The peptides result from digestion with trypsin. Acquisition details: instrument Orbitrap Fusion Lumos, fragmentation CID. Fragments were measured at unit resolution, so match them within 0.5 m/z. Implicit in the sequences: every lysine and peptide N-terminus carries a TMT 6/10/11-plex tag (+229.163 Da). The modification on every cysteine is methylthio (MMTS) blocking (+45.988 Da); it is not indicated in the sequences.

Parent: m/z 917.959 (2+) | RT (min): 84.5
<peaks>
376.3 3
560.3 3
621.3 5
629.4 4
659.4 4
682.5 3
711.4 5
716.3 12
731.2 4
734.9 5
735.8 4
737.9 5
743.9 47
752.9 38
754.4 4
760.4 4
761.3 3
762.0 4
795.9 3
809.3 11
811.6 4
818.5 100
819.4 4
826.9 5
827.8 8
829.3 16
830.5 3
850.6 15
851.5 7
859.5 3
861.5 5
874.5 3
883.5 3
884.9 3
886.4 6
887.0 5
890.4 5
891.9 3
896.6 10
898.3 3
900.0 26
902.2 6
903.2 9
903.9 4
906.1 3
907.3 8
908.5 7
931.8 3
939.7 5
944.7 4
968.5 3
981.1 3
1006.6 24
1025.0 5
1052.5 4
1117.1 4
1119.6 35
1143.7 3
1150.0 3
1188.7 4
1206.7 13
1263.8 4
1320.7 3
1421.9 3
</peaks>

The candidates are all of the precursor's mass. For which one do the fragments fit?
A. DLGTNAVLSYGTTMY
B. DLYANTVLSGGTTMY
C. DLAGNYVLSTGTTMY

DLYANTVLSGGTTMY (B).

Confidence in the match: very high, 99%
Peak labels: 1119.6 b8, 1006.6 b7, 829.3 y8, 1206.7 b9, 716.3 y7, 621.3 b3, 890.4 b6-NH3, 1263.8 b10, 1188.7 b9-H2O, 629.4 y6, 1320.7 b11, 830.5 y8 isotope